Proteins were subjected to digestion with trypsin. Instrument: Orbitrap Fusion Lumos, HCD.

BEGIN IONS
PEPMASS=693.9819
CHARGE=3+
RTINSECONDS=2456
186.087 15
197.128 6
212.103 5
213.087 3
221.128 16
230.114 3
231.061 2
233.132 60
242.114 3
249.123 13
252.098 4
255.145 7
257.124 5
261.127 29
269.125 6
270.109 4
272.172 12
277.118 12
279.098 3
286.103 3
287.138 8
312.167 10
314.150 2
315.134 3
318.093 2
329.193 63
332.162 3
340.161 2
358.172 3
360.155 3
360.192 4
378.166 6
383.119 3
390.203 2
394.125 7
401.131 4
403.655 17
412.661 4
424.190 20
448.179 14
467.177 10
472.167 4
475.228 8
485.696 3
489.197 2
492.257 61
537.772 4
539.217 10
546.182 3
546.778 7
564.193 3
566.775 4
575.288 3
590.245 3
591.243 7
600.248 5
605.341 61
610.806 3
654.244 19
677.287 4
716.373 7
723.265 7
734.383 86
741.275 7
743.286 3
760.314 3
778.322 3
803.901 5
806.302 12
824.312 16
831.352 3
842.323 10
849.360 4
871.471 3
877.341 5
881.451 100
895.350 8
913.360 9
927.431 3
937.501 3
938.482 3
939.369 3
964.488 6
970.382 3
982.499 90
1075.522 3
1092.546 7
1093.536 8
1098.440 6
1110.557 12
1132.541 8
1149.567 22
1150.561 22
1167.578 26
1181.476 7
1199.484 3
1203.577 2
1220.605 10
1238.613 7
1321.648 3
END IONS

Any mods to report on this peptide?
Yes, the following: oxidation on M1.

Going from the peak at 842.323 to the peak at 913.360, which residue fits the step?
The gap comes to 71.037. The residue that fits is alanine (A), residue mass 71.037.

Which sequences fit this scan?
M[Oxidation]LYDDSTAGQTFELYGPR
Confidence: 99%

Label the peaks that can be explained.
mz,ion
272.172,y2
329.193,y3
492.257,y4
605.341,y5
734.383,y6
881.451,y7
982.499,y8
1110.557,y9
1167.578,y10
1238.613,y11
261.127,b2
424.190,b3
539.217,b4
654.244,b5
741.275,b6
842.323,b7
913.360,b8
970.382,b9
1098.440,b10
1199.484,b11
255.145,y2-NH3
312.167,y3-NH3
475.228,y4-NH3
716.373,y6-H2O
964.488,y8-H2O
1092.546,y9-H2O
1093.536,y9-NH3
546.778,y9-H2O^2
1149.567,y10-H2O
1150.561,y10-NH3
575.288,y10-H2O^2
1220.605,y11-H2O
610.806,y11-H2O^2
1321.648,y12-H2O
197.128,b2-CH4SO
360.192,b3-CH4SO
590.245,b5-CH4SO
723.265,b6-H2O
778.322,b7-CH4SO
824.312,b7-H2O
849.360,b8-CH4SO
895.350,b8-H2O
1181.476,b11-H2O
233.132,a2
186.087,int(GQ)
212.103,int(QT-H2O)
221.128,int(TF-CO)
230.114,int(QT)
231.061,int(DD)
249.123,int(TF)
257.124,int(AGQ)
269.125,int(GQT-H2O)
277.118,int(FE)
279.098,int(YD)
287.138,int(GQT)
318.093,int(DDS)
358.172,int(TAGQ)
360.155,int(TFE-H2O)
378.166,int(TFE)
390.203,int(FEL)
394.125,int(YDD)

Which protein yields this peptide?
NADH dehydrogenase (Ubiquinone)-like protein (CTHT_0048740, G0SB35, Chaetomium thermophilum), residues 234 to 251.